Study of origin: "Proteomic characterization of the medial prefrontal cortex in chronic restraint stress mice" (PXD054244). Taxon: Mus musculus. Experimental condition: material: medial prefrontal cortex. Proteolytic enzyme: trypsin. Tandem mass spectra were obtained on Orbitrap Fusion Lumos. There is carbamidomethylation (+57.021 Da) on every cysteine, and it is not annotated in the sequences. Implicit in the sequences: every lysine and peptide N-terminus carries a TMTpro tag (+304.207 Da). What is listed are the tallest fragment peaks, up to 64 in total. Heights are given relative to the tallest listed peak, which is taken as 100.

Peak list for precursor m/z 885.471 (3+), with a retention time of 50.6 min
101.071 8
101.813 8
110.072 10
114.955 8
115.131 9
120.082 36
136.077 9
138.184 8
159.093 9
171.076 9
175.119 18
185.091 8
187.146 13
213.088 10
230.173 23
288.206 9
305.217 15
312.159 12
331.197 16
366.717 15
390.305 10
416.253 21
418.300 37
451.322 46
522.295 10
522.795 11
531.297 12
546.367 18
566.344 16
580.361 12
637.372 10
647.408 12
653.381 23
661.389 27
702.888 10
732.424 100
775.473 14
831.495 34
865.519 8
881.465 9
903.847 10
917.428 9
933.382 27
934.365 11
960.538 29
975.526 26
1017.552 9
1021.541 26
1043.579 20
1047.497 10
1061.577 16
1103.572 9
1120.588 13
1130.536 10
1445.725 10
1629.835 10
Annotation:
  175.119 y1
  288.206 y2
  975.526 y10
  1103.572 y11
  418.300 b1
  546.367 b2
  647.408 b3
  775.473 b4
  1021.541 b6
  1120.588 b7
  390.305 a1
  101.071 imm. Q
  120.082 imm. F
  305.217 whole tag
Best hit: IQTQMDVVNAFQSGSSIQGALR [highly likely, 90%]
PTMs: only the fixed ones
Formula: C107[13C]7H189N31[15N]2O37S
Taxon: Mus musculus
Neutral mass: 2653.391 Da